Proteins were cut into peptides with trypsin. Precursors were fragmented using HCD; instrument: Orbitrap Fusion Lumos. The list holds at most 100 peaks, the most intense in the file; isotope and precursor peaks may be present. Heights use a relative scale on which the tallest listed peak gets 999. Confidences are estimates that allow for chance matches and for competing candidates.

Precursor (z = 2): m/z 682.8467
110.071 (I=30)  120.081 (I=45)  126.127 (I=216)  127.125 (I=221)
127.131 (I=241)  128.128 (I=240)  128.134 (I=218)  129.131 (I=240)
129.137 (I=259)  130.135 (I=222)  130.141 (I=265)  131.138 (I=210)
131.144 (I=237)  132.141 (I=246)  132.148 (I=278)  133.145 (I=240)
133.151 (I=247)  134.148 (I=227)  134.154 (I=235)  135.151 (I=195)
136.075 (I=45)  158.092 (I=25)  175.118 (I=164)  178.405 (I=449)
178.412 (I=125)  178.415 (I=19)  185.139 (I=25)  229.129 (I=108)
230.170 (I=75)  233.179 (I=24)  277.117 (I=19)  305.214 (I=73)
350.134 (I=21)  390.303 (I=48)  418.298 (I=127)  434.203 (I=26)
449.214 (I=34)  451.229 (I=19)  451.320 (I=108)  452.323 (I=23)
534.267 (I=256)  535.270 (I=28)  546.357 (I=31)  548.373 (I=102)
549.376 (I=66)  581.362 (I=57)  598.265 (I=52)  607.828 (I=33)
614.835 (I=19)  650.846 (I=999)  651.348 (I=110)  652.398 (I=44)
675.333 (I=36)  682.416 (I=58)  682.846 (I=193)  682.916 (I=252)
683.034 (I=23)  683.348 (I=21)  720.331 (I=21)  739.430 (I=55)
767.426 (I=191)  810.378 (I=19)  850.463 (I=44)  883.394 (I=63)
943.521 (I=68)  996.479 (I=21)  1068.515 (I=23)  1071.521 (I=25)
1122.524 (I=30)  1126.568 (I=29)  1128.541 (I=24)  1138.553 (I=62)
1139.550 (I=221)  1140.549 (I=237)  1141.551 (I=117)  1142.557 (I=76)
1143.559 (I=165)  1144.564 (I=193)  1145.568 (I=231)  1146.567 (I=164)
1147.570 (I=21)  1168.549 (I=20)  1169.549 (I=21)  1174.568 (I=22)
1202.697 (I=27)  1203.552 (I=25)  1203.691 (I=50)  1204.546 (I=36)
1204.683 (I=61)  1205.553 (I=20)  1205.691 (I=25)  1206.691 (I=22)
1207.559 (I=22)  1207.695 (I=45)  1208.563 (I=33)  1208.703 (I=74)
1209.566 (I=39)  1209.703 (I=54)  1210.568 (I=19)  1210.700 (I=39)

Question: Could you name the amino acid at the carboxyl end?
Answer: Arginine, i.e. R.

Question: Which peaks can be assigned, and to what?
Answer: 120.081 immonium F; 126.127 reporter; 127.125 reporter; 127.131 reporter; 128.128 reporter; 128.134 reporter; 129.131 reporter; 129.137 reporter; 130.135 reporter; 130.141 reporter; 131.138 reporter; 131.144 reporter; 132.141 reporter; 132.148 reporter; 133.145 reporter; 133.151 reporter; 134.148 reporter; 134.154 reporter; 135.151 reporter; 136.075 immonium Y; 158.092 y1-NH3; 175.118 y1; 305.214 cleaved tag; 390.303 a1; 418.298 b1; 434.203 y3-NH3; 451.229 y3; 534.267 y4-CH4SO; 535.270 y4-CH4SO M+1; 581.362 b2; 598.265 y4; 650.846 p-CH4SO(2+); 651.348 p-CH4SO(2+) M+1; 652.398 b3; 682.846 p(2+); 683.348 p(2+) M+1; 720.331 y6-CH4SO; 739.430 a4; 767.426 b4; 850.463 b5-CH4SO; 883.394 y7-CH4SO; 1126.568 b7-CH4SO

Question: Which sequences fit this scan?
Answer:
#1 (tmtpro)-LYAN(deam)M(ox)FER (very strong)